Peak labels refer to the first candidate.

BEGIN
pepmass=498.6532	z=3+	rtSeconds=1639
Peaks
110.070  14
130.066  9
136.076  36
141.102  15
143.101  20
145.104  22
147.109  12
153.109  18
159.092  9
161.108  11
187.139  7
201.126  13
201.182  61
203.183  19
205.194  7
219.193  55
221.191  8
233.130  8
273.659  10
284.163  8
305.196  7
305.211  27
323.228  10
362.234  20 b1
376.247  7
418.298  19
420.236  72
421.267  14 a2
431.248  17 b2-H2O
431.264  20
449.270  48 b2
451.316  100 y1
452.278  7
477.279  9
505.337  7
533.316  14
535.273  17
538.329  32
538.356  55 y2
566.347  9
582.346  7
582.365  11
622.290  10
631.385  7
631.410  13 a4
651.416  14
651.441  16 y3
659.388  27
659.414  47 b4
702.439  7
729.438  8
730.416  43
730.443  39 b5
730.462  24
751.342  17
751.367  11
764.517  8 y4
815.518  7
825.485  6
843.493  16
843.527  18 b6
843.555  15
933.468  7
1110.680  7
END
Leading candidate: (itraq8)-GSPLALLSK(itraq8) (firm, 99%)
Modified residues: an iTRAQ 8-plex tag on the N-terminus and an iTRAQ 8-plex tag on K9
Calculated monoisotopic mass: 1492.9438 Da
Precursor error: -4.1 ppm
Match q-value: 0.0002

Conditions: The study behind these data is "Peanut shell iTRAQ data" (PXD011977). The sample was sourced from Arachis hypogaea. Recorded for this sample: run type: fraction series; material: shell; extract: high-pH reversed-phase peptide fraction; itraq channels: mixed treatment conditions. Cleavage enzyme: trypsin. Instrument of acquisition: TripleTOF 5600.